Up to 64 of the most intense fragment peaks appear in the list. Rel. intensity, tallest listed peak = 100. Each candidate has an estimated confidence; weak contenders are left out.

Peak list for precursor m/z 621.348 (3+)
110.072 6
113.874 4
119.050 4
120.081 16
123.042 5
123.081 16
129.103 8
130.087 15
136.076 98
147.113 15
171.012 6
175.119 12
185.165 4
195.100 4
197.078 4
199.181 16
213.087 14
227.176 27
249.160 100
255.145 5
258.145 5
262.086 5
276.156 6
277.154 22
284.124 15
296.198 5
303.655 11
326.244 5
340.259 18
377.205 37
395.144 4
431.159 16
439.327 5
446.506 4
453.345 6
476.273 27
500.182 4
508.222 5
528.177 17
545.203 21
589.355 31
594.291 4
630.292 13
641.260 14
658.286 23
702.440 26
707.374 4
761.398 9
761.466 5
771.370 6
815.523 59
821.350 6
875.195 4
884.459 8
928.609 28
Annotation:
129.103	y1-H2O+
130.087	y1-NH3+
136.076	immonium Y
147.113	y1+
199.181	internal-LI-CO
213.087	internal-PD
227.176	internal-LI
249.160	a2+
258.145	y2-H2O+
262.086	internal-M(+15.99)N
276.156	y2+
277.154	b2+
284.124	internal-PDA
326.244	internal-LLV
340.259	internal-LIL
377.205	y3+
431.159	internal-PDAM(+15.99)
439.327	internal-LLLV
453.345	internal-LILL
476.273	y4+
545.203	internal-PDAM(+15.99)N
589.355	y5+
658.286	internal-PDAM(+15.99)NL
702.440	y6+
815.523	y7+
821.350	b7+
928.609	y8+
Match: YIPDAM(+15.99)NLILLLVTEK (firm, 99%)
Mods: oxidation on M6
Intensity explained: 76%
Cleavages seen: 10 of 15
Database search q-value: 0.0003
Protein: Leucine-rich PPR motif-containing protein, mitochondrial (LRPPRC, P42704)
Location: 334-349
Species: Homo sapiens
Residues whose order the peaks leave open: Y1-I2, P3-N7

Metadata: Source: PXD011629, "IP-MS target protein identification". Sample conditions: material: SDS-PAGE gel band of immunoprecipitate; treatment: immunoprecipitation with monoclonal antibody; extract: antibody pull-down, in-gel digest. Digestion enzyme: trypsin. MS/MS fragmentation: HCD.